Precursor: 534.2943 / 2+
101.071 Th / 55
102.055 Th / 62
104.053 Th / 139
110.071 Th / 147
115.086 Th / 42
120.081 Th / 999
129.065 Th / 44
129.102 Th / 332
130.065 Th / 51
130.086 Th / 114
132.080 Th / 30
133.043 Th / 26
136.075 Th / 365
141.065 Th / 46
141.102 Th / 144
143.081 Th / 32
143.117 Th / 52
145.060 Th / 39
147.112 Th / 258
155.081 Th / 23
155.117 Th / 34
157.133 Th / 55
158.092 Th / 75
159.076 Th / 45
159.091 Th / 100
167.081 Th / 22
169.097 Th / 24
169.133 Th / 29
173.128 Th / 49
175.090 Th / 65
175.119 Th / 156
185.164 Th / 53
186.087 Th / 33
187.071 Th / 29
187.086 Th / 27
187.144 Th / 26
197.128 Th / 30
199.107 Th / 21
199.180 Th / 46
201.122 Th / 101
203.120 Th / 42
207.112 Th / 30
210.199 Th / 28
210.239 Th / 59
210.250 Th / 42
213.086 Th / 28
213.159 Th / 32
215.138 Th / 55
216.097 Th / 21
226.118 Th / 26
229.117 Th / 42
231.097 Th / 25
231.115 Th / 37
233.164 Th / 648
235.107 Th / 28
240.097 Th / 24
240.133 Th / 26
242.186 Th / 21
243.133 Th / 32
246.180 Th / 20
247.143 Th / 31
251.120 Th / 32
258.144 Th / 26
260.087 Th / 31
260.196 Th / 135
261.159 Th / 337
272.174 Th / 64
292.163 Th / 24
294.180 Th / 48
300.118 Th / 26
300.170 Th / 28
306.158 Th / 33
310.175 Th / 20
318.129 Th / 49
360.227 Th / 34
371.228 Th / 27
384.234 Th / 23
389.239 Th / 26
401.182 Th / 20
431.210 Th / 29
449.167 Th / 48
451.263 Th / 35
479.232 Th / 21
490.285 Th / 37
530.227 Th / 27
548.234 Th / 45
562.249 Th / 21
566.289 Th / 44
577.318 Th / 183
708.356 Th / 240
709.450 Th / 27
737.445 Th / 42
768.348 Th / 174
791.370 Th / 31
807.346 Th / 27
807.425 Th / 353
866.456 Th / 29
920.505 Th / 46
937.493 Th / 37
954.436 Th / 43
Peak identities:
147.112  y1
260.196  y2
389.239  y3
490.285  y4
577.318  y5
708.356  y6
807.425  y7
920.505  y8
261.159  b2
360.227  b3
129.102  y1-H2O
130.086  y1-NH3
242.186  y2-H2O
371.228  y3-H2O
233.164  a2
185.164  int LV-CO
203.120  int VM-CO
213.086  int TE-H2O
213.159  int LV
215.138  int EI-CO
231.097  int TE
231.115  int VM
243.133  int EI
300.118  int STE-H2O
318.129  int STE
431.210  int STEI
449.167  int MSTE
102.055  Imm-E
104.053  Imm-M
120.081  Imm-F
Leading candidate: FLVMSTEIK
How sure: confident
Not ruled out: none found
PTMs: none | Calculated monoisotopic mass: 1066.5733 Da | Precursor error: +0.7 ppm | Matched intensity: 57% | Measured neutral mass: 1066.574 Da | Order not shown by the fragments: none

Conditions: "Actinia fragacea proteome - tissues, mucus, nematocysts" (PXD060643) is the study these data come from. The origin of the sample is Actinia fragacea. Recorded for this sample: material: nematocysts; extract: SDT buffer protein extract, trypsin digest. Proteins were cut into peptides with trypsin. Instrument = Q Exactive HF.